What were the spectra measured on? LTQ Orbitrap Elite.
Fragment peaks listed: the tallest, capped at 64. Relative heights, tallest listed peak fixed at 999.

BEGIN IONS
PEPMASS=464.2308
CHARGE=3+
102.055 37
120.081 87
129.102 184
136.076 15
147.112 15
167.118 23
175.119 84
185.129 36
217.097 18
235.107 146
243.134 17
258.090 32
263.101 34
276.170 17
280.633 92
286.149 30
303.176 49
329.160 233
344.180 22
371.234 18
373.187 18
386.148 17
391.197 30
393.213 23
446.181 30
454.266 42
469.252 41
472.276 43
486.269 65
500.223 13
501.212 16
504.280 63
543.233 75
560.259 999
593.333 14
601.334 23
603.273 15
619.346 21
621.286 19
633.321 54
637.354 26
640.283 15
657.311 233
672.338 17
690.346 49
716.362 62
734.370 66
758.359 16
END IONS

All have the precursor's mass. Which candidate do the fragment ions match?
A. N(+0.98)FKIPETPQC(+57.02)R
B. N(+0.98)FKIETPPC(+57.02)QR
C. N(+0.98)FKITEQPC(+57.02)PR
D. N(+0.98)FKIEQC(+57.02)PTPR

Candidate B. Matching b and y ions: 7 for A, 12 for B, 9 for C and 7 for D.

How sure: very high
Matched peaks: [(560.259, "y4"), (657.311, "y5"), (329.160, "y5^2"), (235.107, "a2"), (280.633, "y4^2"), (120.081, "Imm-F"), (175.119, "y1"), (543.233, "y4-NH3"), (734.370, "b6"), (486.269, "b4-H2O"), (504.280, "b4"), (716.362, "b6-H2O"), (633.321, "b5"), (303.176, "y2"), (472.276, "internal-KIET"), (102.055, "Imm-E"), (263.101, "b2"), (258.090, "internal-PC(+57.02)"), (391.197, "b3"), (446.181, "y3-NH3"), (286.149, "y2-NH3"), (344.180, "internal-IET"), (373.187, "b3-H2O"), (276.170, "internal-FK"), (243.134, "internal-IE"), (386.148, "internal-PC(+57.02)Q"), (758.359, "y6"), (640.283, "y5-NH3")]